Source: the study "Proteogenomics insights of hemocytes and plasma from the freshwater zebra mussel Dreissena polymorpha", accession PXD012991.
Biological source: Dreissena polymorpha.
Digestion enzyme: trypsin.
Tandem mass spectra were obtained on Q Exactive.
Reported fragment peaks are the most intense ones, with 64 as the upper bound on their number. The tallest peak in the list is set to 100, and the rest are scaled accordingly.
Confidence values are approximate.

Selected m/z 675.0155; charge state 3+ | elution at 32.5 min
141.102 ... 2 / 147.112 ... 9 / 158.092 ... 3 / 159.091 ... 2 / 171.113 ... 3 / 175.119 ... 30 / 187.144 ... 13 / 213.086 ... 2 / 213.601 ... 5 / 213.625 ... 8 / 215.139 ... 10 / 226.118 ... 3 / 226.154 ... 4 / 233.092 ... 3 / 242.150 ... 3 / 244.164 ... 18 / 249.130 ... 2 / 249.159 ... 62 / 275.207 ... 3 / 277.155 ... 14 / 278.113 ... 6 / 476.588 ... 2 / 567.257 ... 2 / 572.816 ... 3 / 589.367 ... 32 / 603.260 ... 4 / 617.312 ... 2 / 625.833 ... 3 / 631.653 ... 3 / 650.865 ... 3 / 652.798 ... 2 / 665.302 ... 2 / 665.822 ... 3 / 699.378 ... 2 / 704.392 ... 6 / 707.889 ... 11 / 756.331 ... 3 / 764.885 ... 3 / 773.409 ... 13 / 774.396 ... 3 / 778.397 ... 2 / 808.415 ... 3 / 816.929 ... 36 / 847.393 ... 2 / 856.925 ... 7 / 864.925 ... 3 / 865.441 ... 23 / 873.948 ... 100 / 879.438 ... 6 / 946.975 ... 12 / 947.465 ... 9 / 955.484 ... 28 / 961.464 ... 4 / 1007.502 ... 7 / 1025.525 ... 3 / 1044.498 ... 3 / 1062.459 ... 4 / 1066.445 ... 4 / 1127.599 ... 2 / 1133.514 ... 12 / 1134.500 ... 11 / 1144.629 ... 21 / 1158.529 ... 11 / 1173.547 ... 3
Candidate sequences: {"LYNSMNRPGTK(+57.02)DSTLIR": "60%"}
Annotation:
y1-NH3 158.092
y1 175.119
TL-CO internal 187.144
TL internal 215.139
a2 249.159
b2 277.155
YN internal 278.113
y10²⁺ 572.816
y5 589.367
y11²⁺ 650.865
y12-NH3²⁺ 699.378
y6 704.392
y12²⁺ 707.889
y13²⁺ 773.409
y14-NH3²⁺ 808.415
y14²⁺ 816.929
y15-NH3²⁺ 865.441
y15²⁺ 873.948
y16-NH3²⁺ 946.975
y16²⁺ 955.484
y10-NH3 1127.599
y10 1144.629